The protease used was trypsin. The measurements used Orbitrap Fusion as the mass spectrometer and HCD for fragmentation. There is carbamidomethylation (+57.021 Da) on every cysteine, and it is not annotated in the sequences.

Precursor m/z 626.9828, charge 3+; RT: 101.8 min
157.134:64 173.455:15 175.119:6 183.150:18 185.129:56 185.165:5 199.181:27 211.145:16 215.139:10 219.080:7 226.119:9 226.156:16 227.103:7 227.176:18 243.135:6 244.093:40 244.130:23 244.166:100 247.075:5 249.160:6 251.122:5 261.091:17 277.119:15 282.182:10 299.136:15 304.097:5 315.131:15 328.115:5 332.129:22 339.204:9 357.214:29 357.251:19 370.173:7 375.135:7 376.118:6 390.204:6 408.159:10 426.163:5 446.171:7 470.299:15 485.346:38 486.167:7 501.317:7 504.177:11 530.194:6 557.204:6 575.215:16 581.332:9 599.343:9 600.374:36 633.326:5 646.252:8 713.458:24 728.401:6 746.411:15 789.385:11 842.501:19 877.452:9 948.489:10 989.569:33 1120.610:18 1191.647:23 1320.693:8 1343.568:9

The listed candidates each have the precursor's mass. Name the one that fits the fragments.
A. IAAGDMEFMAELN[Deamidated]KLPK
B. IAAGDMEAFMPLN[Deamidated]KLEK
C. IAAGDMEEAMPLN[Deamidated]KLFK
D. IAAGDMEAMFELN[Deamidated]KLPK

Best fit: D
Matched ions (b and y): 9 for A, 5 for B, 3 for C and 11 for D.

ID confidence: almost certain, 98%
Identified fragments: 244.166 y2, 157.134 a2, 185.129 b2, 244.093 AGD internal, 485.346 y4, 600.374 y5, 989.569 y8, 357.214 LN[Deamidated]K internal, 713.458 y6, 244.130 N[Deamidated]K internal, 1191.647 y10, 332.129 MEA internal, 357.251 y3, 842.501 y7, 1120.610 y9, 183.150 LP-28 internal, 261.091 ME internal, 226.156 y2-18, 211.145 LP internal, 470.299 LN[Deamidated]KL internal, 315.131 AAGD internal, 277.119 FE internal, 408.159 MFE internal, 215.139 EL-28 internal, 1320.693 y11, 219.080 DM-28 internal, 375.135 AGDM internal, 390.204 FEL internal, 376.118 DME internal, 243.135 EL internal, 304.097 GDM internal, 247.075 DM internal